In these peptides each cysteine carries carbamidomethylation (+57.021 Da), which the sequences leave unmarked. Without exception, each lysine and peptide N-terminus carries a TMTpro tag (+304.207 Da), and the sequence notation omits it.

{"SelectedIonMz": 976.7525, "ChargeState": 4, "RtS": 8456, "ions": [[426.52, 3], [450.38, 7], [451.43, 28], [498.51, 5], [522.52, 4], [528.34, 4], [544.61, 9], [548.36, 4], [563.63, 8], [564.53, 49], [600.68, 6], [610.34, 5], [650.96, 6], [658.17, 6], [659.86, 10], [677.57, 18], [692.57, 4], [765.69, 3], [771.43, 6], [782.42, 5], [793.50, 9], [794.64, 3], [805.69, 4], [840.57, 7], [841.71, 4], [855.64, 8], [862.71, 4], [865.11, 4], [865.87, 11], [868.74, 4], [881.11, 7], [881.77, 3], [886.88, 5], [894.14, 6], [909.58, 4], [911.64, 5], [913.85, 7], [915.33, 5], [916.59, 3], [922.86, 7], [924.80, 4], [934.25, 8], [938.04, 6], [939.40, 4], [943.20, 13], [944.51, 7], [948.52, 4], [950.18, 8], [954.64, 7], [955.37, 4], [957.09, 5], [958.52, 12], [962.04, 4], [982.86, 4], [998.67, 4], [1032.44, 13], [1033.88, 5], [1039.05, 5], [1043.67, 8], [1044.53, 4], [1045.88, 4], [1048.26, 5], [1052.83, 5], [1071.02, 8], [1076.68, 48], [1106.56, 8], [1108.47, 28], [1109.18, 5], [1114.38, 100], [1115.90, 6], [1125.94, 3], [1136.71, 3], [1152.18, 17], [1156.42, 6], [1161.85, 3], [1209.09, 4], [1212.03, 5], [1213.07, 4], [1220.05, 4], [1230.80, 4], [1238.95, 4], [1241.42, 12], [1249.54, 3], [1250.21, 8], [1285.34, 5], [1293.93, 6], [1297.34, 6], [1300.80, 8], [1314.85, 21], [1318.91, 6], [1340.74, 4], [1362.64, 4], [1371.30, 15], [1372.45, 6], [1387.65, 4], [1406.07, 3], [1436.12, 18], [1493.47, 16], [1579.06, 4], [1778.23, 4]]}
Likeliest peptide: QDGSPSTELVSGGSDNQVIHWEIEDNQLLK
ID confidence: 99%
Other contenders: n/a
PTMs: only the fixed ones | Chemical formula: C156[13C]14H269N41[15N]4O59 | Share of listed intensity explained: 29% | Cleavages seen: 13 of 29 | Source protein: Elongator complex protein 2 (ELP2, Q6IA86) | Protein positions: 70-99 | Protein's organism: Homo sapiens | Observed mass: 3902.981 Da
Marked peaks: 451.43 y1, 548.36 b2, 564.53 y2, 677.57 y3, 692.57 b4, 771.43 b5-H2O, 805.69 y4, 1032.44 b18^2, 1106.56 b8, 1241.42 b21-H2O^2 or y19-H2O^2, 1250.21 b21^2 or y19^2, 1293.93 y20^2, 1300.80 b10-H2O, 1314.85 b22^2, 1318.91 b10, 1371.30 b23^2, 1436.12 b24^2, 1493.47 b25^2

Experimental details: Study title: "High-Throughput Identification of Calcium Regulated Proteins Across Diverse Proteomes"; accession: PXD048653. organism=Homo sapiens. Experimental condition: strain: HEK293T; material: cell lysate, soluble fraction after heating; treatment: thermal gradient 42-62 °C (PISA). Cleaved with trypsin. Run on Orbitrap Eclipse, fragmented with CID. Low-resolution MS/MS; allow 0.5 m/z on fragment masses.